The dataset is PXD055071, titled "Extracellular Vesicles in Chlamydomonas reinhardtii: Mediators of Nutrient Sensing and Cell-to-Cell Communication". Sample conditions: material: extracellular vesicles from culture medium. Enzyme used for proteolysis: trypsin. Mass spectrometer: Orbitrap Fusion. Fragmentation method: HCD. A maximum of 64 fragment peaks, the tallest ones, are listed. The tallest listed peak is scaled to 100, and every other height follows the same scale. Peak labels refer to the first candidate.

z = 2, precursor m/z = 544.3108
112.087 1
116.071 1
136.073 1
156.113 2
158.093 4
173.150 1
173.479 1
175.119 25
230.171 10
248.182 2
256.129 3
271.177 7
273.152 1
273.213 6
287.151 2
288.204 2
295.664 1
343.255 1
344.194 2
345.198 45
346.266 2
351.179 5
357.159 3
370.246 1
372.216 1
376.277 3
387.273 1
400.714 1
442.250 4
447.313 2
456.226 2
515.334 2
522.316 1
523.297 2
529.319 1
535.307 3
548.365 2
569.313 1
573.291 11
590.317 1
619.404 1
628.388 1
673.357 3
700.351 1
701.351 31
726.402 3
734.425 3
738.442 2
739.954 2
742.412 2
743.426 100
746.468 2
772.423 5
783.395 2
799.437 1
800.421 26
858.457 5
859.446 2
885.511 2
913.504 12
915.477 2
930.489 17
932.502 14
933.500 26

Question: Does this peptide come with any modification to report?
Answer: Yes, the peptide is modified: a TMT 6/10/11-plex tag on the N-terminus.

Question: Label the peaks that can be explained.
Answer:
175.12	y1
288.20	y2
387.27	y3
515.33	y4
743.43	y6
372.22	y6++
345.20	b1
442.25	b2
573.29	b3
701.35	b4
800.42	b5
913.50	b6
158.09	y1-NH3
271.18	y2-NH3
370.25	y3-NH3
726.40	y6-NH3
783.40	b5-NH3
673.36	a4
772.42	a5
885.51	a6
535.31	p-H2O++
357.16	int(PMQ)
456.23	int(PMQV)
569.31	int(PMQVL)
112.09	imm. R-NH3
230.17	whole tag

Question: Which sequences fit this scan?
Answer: (+229.16)-DPMQVLR (prob. 0.99)